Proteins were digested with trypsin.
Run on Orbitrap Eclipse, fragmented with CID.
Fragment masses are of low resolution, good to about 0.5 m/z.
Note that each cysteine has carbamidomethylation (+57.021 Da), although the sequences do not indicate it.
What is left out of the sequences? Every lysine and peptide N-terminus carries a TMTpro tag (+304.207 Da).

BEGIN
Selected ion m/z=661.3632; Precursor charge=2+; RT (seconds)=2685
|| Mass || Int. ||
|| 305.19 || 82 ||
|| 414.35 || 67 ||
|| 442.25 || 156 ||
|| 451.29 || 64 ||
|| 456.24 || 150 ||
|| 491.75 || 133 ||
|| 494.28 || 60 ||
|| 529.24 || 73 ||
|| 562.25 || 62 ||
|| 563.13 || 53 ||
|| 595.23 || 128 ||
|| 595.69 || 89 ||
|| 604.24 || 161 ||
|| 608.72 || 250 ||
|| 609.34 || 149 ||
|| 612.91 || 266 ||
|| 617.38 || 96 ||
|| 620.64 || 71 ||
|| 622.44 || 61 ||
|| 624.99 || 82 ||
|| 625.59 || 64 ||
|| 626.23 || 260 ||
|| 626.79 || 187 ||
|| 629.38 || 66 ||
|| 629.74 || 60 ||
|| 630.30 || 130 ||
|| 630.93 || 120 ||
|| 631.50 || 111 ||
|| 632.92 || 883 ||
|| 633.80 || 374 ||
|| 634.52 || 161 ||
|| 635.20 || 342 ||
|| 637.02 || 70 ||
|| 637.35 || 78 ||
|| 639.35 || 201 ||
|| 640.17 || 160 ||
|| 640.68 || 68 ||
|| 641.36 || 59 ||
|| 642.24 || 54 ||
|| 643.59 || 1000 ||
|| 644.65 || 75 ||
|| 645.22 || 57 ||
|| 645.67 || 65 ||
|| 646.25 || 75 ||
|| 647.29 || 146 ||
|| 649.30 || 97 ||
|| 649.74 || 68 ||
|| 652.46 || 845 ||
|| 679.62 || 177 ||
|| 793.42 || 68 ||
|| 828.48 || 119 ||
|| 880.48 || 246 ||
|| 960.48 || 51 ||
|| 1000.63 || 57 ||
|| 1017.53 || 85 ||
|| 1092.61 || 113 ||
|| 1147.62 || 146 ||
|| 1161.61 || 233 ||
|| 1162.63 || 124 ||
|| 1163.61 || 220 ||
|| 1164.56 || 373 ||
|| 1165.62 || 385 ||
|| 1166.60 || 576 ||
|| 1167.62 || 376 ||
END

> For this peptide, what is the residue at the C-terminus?
Residue: arginine (R).

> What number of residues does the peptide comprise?
Number of residues: 9.

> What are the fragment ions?
| m/z | ion |
|---|---|
| 494.28 | y4 |
| 793.42 | y7 +EAV |
| 880.48 | y8 +S |
| 442.25 | b1 +H |
| 529.24 | b2 +S |
| 828.48 | b5 +EAV |
| 1000.63 | b7 +TA |
| 1147.62 | b8 +F |
| 305.19 | y2-NH3 |
| 646.25 | y6-H2O |
| 647.29 | y6-NH3 |
| 414.35 | a1 |
| 630.30 | a3 |
| 652.46 | precursor-H2O^2 |

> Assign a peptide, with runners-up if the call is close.
HSEAVTAFR
ID confidence: 0.99

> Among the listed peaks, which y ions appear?
y4, y7 and y8.

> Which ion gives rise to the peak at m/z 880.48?
Peak m/z 880.48 -> y8: the last 8 residues (SEAVTAFR), charge 1+.

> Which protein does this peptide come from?
Putative Arylesterase-related (KY5_8008c, A0A291QNB7), residues 233 to 241.